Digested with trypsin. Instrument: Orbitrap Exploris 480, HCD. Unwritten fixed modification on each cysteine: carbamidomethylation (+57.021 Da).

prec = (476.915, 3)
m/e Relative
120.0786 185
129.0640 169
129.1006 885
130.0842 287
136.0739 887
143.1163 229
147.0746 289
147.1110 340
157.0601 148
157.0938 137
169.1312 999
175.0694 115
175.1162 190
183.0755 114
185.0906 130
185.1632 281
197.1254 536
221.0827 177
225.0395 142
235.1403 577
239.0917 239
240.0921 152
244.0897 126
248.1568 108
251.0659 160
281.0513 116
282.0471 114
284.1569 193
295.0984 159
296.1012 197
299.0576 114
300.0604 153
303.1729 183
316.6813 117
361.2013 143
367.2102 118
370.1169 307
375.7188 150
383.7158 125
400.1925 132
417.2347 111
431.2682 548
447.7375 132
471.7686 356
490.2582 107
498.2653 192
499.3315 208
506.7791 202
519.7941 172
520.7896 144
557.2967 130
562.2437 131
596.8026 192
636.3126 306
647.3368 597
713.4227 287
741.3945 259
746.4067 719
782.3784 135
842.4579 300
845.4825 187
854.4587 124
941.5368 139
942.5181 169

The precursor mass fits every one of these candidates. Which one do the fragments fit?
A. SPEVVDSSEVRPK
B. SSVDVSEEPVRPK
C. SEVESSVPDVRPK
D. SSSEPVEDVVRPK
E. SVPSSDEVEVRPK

Selected: D, SSSEPVEDVVRPK.

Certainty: firm, 99%
What each peak is:
y(1)-H2O: 129.1006
y(1)-NH3: 130.0842
a(2): 147.0746
y(1): 147.1110
b(2)-H2O: 157.0601
b(2): 175.0694
b(3)-H2O: 244.0897
y(4): 499.3315
y(9) 2+: 519.7941
y(6): 713.4227
y(7): 842.4579
y(8): 941.5368